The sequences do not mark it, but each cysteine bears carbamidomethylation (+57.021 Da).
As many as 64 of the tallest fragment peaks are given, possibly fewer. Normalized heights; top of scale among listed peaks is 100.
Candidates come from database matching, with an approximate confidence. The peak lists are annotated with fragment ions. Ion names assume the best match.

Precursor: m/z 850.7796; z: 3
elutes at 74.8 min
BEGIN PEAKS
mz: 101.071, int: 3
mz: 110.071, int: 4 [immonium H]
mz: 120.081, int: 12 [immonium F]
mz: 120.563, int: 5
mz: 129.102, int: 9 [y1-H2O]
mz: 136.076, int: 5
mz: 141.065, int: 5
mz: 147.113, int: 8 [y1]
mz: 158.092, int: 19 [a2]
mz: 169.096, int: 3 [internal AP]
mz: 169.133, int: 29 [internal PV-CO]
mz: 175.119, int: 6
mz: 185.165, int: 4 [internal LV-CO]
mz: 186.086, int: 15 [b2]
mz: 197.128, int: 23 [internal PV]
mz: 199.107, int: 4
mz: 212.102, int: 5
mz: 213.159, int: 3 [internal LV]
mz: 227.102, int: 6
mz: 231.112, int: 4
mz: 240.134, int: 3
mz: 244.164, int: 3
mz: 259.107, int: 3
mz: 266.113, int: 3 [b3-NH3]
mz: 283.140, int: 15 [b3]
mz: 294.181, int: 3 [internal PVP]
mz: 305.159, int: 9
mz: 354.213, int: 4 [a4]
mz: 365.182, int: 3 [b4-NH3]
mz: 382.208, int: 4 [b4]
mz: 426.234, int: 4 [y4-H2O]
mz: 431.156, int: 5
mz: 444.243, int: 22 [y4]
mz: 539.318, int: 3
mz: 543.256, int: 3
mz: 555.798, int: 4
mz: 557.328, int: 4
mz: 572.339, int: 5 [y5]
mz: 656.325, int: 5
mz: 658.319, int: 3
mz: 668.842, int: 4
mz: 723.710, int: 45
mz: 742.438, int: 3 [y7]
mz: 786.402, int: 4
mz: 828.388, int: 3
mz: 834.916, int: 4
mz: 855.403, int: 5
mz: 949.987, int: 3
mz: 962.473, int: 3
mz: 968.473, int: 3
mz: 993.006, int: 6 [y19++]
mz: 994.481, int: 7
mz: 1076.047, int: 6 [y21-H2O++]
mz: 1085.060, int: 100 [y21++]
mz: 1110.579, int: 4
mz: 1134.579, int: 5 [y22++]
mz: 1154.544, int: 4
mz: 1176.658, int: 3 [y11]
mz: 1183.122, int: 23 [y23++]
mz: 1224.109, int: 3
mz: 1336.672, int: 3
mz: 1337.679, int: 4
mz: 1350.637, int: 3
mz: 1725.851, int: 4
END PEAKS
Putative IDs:
- NAPVPSSGLVDHAEFSSLAVKPAEK (prob. 90%)
Modified residues: none; Chemical formula: C113H180N30O37; Theoretical neutral mass: 2549.3126 Da; Share of listed intensity explained: 64%; Backbone bonds with an ion: 9 of 24; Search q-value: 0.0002; Order not shown by the fragments: N1-A2, P5-S6, S7-E14, F15-L18, A19-V20, P22-E24

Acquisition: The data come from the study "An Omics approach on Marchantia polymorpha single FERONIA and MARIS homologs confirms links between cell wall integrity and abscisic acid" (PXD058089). The analysed material came from Marchantia polymorpha. enzyme=trypsin. Fragmentation: HCD; instrument: Q Exactive Plus.